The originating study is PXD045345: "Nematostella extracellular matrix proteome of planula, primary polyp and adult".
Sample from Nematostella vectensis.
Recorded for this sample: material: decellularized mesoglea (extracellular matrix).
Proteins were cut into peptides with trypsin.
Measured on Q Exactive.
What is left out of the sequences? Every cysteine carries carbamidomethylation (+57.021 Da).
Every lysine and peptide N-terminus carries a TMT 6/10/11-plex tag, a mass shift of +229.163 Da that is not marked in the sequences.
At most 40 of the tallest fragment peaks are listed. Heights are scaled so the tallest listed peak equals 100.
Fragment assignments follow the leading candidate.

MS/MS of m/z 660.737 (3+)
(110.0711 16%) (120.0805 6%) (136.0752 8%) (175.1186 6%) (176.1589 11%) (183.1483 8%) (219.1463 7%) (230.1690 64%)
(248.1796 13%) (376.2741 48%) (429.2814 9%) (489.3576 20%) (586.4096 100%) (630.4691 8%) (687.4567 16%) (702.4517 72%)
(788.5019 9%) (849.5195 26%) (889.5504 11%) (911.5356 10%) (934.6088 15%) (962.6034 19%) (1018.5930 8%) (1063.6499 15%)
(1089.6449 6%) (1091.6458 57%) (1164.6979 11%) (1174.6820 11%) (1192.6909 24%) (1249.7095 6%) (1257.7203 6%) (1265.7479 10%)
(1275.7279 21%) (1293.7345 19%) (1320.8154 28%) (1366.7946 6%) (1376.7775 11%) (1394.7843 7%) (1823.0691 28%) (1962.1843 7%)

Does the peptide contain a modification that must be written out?
No, nothing to report.

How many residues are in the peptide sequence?
The peptide is 11 residues long.

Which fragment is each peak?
{"y1 +K": 376.27, "y2 +L": 489.36, "y3 +P": 586.41, "y4 +T": 687.46, "y5 +T": 788.50, "y6 +T": 889.55, "y7 +E": 1018.59, "b2 +KD": 702.45, "b3 +F": 849.52, "b4 +L": 962.60, "b5 +E": 1091.65, "b6 +T": 1192.69, "b7 +T": 1293.73, "b8 +T": 1394.78, "b6-H2O": 1174.68, "b7-H2O": 1275.73, "b8-H2O": 1376.78, "a4": 934.61, "a5": 1063.65, "a6": 1164.70, "a7": 1265.75, "a8": 1366.79, "imm(F)": 120.08, "whole tag": 230.17}

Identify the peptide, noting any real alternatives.
KDFLETTTPLK
Match confidence: confident

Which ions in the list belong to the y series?
y1, y2, y3, y4, y5, y6 and y7.

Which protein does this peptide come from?
VWFA domain-containing protein (NEMVEDRAFT_v1g207953, A7S7E3), residues 3464 to 3474.